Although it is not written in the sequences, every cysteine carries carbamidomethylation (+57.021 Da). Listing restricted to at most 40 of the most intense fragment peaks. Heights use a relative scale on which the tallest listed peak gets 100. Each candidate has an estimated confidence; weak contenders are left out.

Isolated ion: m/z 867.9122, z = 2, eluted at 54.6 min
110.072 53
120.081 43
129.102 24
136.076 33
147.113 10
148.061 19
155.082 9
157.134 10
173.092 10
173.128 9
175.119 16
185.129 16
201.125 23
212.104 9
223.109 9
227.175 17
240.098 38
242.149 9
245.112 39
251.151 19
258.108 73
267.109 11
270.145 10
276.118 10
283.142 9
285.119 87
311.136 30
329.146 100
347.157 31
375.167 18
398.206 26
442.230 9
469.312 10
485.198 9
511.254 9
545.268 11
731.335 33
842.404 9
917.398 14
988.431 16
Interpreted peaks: 148.061 y1+ +E; 285.119 y2+ +H; 398.206 y3+ +L; 545.268 y4+ +F; 731.335 y6+ +GE; 917.398 y8+ +AD; 988.431 y9+ +A; 276.118 b3+ +SST; 347.157 b4+ +A; 267.109 y2-H2O+; 258.108 b3-H2O+; 329.146 b4-H2O+; 442.230 b5-H2O+; 155.082 internal TA-H2O; 157.134 internal AI-CO; 173.092 internal TA; 173.128 internal IS-CO; 185.129 internal AI; 201.125 internal IS; 251.151 internal LH; 110.072 immonium H; 120.081 immonium F
Candidates:
  SSTAISSIAADGEFLHE	high, 99%
Elemental formula: C74H115N19O29
Share of listed intensity explained: 67%
Protein match: Nuclear pore complex protein Nup155 (Nup155, Q99P88)
Protein positions: 1127-1143
Species: Mus musculus
Observed mass: 1733.810 Da
Cleavage: one end was not made by the enzyme
Order not shown by the fragments: S1-T3, I5-I8, A10-D11, G12-E13

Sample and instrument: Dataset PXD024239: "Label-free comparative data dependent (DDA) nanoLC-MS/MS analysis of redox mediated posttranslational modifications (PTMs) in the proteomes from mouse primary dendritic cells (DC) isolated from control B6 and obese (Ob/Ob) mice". Organism: Mus musculus. Digested with trypsin. Acquisition instrument: Q Exactive HF.